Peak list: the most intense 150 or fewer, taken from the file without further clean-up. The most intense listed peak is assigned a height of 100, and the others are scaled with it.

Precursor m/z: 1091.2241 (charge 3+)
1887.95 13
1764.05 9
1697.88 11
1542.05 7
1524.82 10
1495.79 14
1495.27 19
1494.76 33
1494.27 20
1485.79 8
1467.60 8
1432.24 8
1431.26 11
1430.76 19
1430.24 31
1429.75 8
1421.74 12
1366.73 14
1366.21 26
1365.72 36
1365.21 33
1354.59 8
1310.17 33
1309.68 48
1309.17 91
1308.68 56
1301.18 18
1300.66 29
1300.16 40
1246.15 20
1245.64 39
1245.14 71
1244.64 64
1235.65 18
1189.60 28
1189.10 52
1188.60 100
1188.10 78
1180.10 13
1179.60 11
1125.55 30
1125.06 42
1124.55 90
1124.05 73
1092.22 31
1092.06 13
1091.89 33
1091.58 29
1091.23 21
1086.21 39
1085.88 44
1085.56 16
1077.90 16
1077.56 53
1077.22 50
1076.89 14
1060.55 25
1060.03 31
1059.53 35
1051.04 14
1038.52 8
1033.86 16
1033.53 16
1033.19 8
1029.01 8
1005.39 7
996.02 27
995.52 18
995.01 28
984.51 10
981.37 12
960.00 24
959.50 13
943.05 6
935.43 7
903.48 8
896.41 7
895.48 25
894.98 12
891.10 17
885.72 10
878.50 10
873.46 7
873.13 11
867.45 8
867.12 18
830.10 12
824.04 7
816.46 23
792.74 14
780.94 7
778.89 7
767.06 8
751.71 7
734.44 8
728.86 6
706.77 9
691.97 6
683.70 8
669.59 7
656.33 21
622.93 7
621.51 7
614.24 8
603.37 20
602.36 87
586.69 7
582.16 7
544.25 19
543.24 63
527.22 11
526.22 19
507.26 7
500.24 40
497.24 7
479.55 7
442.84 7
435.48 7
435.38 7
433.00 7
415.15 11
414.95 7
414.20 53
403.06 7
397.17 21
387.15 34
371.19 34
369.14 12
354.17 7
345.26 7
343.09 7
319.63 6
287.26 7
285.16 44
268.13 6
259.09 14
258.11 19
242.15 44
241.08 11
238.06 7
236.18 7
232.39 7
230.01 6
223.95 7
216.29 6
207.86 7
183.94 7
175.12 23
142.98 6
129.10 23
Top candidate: (carb)-LQEEIQLKEEAENNLAAFRADVDAATLAR
Confidence: 99%
Alternative assignments: none found
Calculated mass: 3270.6480 Da
Precursor mass error: +0.7 ppm
Explained intensity: 64%
Cleavages seen: 15 of 28
From protein: Desmin (DES, P17661)
Protein positions: 194-222
Protein's organism: Homo sapiens
Annotated peaks: 129.10 a1 | 175.12 y1 | 241.08 int. EE-H2O | 242.15 int. IQ | 258.11 int. QE | 259.09 int. EE | 268.13 b2-NH3 | 285.16 b2 | 369.14 int. QEE-H2O | 371.19 int. EIQ | 387.15 int. QEE | 397.17 b3-NH3 | 414.20 b3 | 500.24 int. QEEI | 526.22 b4-NH3 | 527.22 b4-NH3 M+1 | 543.24 b4 | 544.25 b4 M+1 | 602.36 y6 | 603.37 y6 M+1 | 656.33 b5 | 780.94 y15²⁺ | 816.46 y8 | 894.98 y17²⁺ | 895.48 y17²⁺ M+1 | 959.50 y18²⁺ | 960.00 y18²⁺ M+1 | 984.51 y10-H2O | 995.01 y19²⁺ | 1051.04 y20-NH3²⁺ | 1059.53 y20²⁺ | 1060.03 y20²⁺ M+1 | 1085.56 prec-NH3³⁺ | 1124.05 y21²⁺ | 1124.55 y21²⁺ M+1 | 1125.06 y21²⁺ M+2 | 1125.55 y21²⁺ M+3 | 1179.60 y22-NH3²⁺ | 1180.10 y22-NH3²⁺ M+1 | 1188.10 y22²⁺ | 1188.60 y22²⁺ M+1 | 1189.10 y22²⁺ M+2 | 1189.60 y22²⁺ M+3 | 1235.65 y23-H2O²⁺ | 1244.64 y23²⁺ | 1245.14 y23²⁺ M+1 | 1245.64 y23²⁺ M+2 | 1246.15 y23²⁺ M+3 | 1300.16 y24-NH3²⁺ | 1300.66 y24-NH3²⁺ M+1 | 1308.68 y24²⁺ | 1309.17 y24²⁺ M+1 | 1309.68 y24²⁺ M+2 | 1310.17 y24²⁺ M+3 | 1365.21 y25²⁺ | 1365.72 y25²⁺ M+1 | 1366.21 y25²⁺ M+2 | 1429.75 y26²⁺ | 1494.27 y27²⁺ | 1494.76 y27²⁺ M+1

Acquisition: The specimen is from Homo sapiens. Recorded for this sample: clinical group: histologically normal; time: fetal; material: ovary; extract: basic reversed-phase peptide fractionation; method: basic reversed-phase fractionation, LTQ Orbitrap Elite; fraction: 11. Digestion was done with trypsin. Fragmentation by HCD.